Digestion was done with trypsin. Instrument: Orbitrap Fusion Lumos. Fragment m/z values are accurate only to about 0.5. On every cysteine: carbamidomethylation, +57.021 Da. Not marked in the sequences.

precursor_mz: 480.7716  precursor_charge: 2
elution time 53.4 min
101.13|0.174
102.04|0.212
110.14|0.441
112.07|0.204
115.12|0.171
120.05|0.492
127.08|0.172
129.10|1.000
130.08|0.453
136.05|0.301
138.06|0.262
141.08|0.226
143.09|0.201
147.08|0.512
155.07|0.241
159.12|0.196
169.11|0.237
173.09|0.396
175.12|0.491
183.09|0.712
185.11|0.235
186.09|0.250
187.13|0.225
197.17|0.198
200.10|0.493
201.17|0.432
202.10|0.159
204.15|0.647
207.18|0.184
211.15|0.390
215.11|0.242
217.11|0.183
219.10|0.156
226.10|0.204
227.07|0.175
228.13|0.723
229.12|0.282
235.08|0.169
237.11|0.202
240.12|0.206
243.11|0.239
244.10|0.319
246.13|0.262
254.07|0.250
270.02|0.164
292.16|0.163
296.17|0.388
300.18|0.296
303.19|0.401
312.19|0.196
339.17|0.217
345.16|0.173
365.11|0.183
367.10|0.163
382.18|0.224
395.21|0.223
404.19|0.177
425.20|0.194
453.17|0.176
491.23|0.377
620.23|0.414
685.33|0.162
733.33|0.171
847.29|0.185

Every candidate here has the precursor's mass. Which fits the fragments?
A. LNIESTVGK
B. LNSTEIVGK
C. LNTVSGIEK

Best fit: A
b and y ions matched: 11 for A, 7 for B and 6 for C.

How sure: confident
Peak annotations: {"129.10": "y1-H2O", "228.13": "b2", "204.15": "y2", "147.08": "y1", "200.10": "a2", "620.23": "y6", "303.19": "y3", "211.15": "b2-NH3", "491.23": "y5", "246.13": "y5²⁺", "186.09": "y2-H2O", "847.29": "y8", "404.19": "y4", "453.17": "b4-NH3", "733.33": "y7"}